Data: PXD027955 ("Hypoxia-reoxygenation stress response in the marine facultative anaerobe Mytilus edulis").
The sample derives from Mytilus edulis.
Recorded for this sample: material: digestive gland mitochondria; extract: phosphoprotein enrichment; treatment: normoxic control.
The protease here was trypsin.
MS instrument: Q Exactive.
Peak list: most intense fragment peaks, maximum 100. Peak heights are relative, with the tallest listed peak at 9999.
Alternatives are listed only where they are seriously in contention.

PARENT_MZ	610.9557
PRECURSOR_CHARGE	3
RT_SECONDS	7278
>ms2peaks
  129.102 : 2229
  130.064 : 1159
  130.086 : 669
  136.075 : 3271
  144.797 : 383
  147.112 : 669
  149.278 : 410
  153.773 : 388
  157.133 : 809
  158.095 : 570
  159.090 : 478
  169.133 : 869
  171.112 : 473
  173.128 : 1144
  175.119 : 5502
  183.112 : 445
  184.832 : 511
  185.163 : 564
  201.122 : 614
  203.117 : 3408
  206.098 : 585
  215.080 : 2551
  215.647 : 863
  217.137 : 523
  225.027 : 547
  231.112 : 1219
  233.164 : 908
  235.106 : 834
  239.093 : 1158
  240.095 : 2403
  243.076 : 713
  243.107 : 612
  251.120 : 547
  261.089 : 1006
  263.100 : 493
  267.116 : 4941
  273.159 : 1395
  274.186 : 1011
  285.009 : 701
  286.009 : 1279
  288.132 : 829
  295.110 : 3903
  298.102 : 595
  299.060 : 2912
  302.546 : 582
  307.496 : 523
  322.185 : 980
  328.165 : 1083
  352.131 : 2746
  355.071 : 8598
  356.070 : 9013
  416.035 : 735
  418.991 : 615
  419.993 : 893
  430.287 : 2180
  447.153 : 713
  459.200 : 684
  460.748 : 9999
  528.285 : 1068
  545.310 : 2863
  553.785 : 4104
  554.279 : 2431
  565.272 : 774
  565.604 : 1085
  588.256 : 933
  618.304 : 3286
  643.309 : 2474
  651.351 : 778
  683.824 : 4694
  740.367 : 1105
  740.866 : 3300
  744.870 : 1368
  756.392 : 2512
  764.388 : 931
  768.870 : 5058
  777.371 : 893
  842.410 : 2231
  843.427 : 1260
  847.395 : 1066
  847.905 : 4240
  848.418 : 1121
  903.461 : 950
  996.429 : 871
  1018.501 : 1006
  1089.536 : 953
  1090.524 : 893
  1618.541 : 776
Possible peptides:
1. M[Oxidation]FGLMEADFLDDVRR | 0.99
Mods: oxidation on M1
Formula: C79H123N21O25S2
Theoretical neutral mass: 1829.8440 Da
Precursor error: +0.7 ppm
Share of listed intensity explained: 46%
Bond coverage: 10 of 14
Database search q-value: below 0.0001
Organism: Mytilus edulis
Neutral mass: 1829.845 Da
Fragment assignments: 158.095 -> y1-NH3, 171.112 -> internal-GL, 175.119 -> y1, 215.647 -> y3^2, 231.112 -> b2-CH4SO, 235.106 -> internal-DF-CO, 261.089 -> internal-ME, 263.100 -> internal-DF, 267.116 -> a2, 273.159 -> y4^2, 288.132 -> b3-CH4SO, 295.110 -> b2, 352.131 -> b3, 430.287 -> y3, 447.153 -> internal-MEAD, 460.748 -> y7^2, 528.285 -> y4-NH3, 545.310 -> y4, 553.785 -> y9^2, 618.304 -> y10^2, 643.309 -> y5-NH3, 683.824 -> y11^2, 740.367 -> y12^2, 756.392 -> y6-NH3, 768.870 -> y13^2, 842.410 -> y14^2, 903.461 -> y7-NH3, 1018.501 -> y8-NH3, 1089.536 -> y9-NH3